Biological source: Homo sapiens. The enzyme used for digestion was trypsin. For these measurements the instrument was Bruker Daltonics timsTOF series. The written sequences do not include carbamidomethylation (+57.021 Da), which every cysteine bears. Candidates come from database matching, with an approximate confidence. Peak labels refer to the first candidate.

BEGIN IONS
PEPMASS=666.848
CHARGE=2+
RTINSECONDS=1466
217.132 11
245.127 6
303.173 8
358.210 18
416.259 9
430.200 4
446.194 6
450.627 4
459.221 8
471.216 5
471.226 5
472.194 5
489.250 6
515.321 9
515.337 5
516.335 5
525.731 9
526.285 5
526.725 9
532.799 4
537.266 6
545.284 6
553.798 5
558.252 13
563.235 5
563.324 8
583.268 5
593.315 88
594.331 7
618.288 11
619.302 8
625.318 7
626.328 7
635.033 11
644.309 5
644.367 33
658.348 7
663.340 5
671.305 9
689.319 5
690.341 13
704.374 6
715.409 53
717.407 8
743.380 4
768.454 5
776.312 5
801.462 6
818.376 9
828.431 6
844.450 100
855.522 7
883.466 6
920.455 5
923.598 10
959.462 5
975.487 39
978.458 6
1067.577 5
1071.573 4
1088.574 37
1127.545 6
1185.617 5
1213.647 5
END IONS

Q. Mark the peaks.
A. 303.173 y2 +QR | 416.259 y3 +L | 515.337 y4 +V | 644.367 y5 +E | 715.409 y6 +A | 844.450 y7 +E | 975.487 y8 +M | 1088.574 y9 +L | 1185.617 y10 +P | 593.315 y10(2+) | 245.127 b2 +FP | 358.210 b3 +L | 489.250 b4 +M | 618.288 b5 +E | 689.319 b6 +A | 818.376 b7 +E | 671.305 b6-18 | 217.132 a2 | 658.348 precursor-17(2+) | 471.226 internal PLME

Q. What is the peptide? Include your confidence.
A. FPLMEAEVLQR 0.99

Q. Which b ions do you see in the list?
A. b2, b3, b4, b5, b6 and b7.

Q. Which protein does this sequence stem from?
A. Kelch-like protein 22 (KLHL22, Q53GT1), residues 246 to 256.